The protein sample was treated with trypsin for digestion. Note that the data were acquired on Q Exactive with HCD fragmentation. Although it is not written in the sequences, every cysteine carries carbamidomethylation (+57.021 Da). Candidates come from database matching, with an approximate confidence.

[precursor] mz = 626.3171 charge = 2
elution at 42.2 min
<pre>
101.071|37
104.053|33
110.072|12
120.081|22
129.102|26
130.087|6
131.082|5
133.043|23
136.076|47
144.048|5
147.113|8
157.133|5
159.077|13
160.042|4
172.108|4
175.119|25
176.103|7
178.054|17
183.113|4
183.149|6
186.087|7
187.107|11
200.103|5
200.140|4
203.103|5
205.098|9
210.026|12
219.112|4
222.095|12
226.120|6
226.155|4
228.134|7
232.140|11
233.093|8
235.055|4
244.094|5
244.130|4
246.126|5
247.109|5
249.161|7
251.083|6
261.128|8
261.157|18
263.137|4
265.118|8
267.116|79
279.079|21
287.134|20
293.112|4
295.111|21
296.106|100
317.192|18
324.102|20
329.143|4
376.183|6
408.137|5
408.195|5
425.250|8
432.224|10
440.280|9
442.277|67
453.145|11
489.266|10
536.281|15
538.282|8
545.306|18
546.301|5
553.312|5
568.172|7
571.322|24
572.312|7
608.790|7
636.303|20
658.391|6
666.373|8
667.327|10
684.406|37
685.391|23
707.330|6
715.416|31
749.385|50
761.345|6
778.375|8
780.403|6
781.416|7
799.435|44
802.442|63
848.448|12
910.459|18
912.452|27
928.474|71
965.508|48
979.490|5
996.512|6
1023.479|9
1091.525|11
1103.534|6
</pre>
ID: TGQYSGILDAAR (99%)
Formula: C53H86N16O19; Theoretical neutral mass: 1250.6255 Da; Backbone bonds with an ion: 9 of 11; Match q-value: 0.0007; Stretches of unproven order: T1-G2
Ions assigned: 175.119 [y(1)] | 317.192 [y(3)] | 432.224 [y(4)] | 545.306 [y(5)] | 658.391 [y(6)] | 715.416 [y(7)] | 802.442 [y(8)] | 965.508 [y(9)] | 159.077 [b(2)] | 287.134 [b(3)] | 707.330 [b(7)] | 538.282 [y(10)-H2O++] | 131.082 [a(2)] | 101.071 [Imm-Q] | 136.076 [Imm-Y]